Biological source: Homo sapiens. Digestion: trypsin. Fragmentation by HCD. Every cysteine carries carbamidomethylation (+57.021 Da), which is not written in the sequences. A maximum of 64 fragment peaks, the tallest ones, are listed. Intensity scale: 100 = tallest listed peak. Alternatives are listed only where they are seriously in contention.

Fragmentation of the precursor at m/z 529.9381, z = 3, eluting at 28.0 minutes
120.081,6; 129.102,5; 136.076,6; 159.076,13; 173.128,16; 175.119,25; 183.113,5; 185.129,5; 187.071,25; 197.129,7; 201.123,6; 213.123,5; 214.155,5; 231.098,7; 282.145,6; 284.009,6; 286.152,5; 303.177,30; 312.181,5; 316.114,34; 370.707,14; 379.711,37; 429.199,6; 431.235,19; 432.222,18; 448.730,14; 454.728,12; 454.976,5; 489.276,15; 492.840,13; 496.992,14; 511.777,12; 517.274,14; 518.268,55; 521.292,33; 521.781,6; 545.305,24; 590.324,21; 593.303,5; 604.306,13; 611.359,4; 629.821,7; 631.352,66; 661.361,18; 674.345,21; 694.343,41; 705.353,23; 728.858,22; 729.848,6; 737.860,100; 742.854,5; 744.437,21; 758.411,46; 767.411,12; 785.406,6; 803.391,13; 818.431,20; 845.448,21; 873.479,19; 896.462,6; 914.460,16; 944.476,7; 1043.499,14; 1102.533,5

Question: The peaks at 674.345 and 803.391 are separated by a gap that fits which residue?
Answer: Delta = 129.046; match: glutamate (E) (residue mass 129.043).

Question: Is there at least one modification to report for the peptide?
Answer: Yes. Modification list: deamidation on Q3.

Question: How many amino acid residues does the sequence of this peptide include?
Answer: Length: 13 residues.

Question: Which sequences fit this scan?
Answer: LSQ(+0.98)RPTTEELEQR
Probability correct: 99%

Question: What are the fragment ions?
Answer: 737.860 = y12^2+, 694.343 = y11^2+, 303.177 = y2, 175.119 = y1, 545.305 = y4, 728.858 = y12-H2O^2+, 674.345 = y5, 432.222 = y3, 173.128 = a2, 914.460 = b8, 448.730 = b8-H2O^2+, 1043.499 = b9, 803.391 = y6, 767.411 = b7-H2O, 629.821 = y10^2+, 201.123 = b2, 429.199 = int PTTE, 785.406 = b7, 1102.533 = y9, 286.152 = y2-NH3, 183.113 = b2-H2O

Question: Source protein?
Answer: Phosphatase and actin regulator 2 (PHACTR2, O75167), residues 521 to 533.

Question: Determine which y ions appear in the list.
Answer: y1, y2, y3, y4, y5, y6, y9, y10, y11 and y12.

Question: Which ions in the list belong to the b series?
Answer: b2, b7, b8 and b9.

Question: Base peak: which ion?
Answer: The peak at m/z 737.860 is assigned to y12^2+, which represents the last 12 residues (SQRPTTEELEQR), charge 2+.